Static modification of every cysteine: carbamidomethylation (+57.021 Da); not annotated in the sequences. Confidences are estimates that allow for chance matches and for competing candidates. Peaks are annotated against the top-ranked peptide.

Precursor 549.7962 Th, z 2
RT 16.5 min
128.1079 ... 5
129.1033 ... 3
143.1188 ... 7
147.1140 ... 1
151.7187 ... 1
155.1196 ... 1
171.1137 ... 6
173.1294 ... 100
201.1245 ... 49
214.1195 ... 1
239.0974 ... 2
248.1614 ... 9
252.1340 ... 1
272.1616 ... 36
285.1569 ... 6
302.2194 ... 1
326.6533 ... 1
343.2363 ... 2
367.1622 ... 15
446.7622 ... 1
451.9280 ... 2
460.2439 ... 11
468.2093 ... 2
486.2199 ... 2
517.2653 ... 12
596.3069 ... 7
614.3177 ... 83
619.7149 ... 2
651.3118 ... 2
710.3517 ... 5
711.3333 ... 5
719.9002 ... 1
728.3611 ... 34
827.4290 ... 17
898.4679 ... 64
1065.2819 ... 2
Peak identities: 147.1140 = y1, 248.1614 = y2, 460.2439 = y4, 517.2653 = y5, 614.3177 = y6, 728.3611 = y7, 827.4290 = y8, 898.4679 = y9, 201.1245 = b2, 272.1616 = b3, 129.1033 = y1-H2O, 596.3069 = y6-H2O, 710.3517 = y7-H2O, 711.3333 = y7-NH3, 173.1294 = a2, 143.1188 = internal-VA-CO, 171.1137 = internal-VA, 214.1195 = internal-VN, 252.1340 = internal-PGP, 285.1569 = internal-AVN, 367.1622 = internal-PGPD, 468.2093 = internal-PGPDT
Best candidate: TVAVNPGPDTK
Confidence: 0.99
PTMs: none; Monoisotopic mass: 1097.5717 Da; Mass error: +5.6 ppm; Protein's organism: Homo sapiens; Measured neutral mass: 1097.578 Da; Order not shown by the fragments: T1-V2, P8-D9

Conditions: This sample is of Homo sapiens origin. Dissociation method: HCD.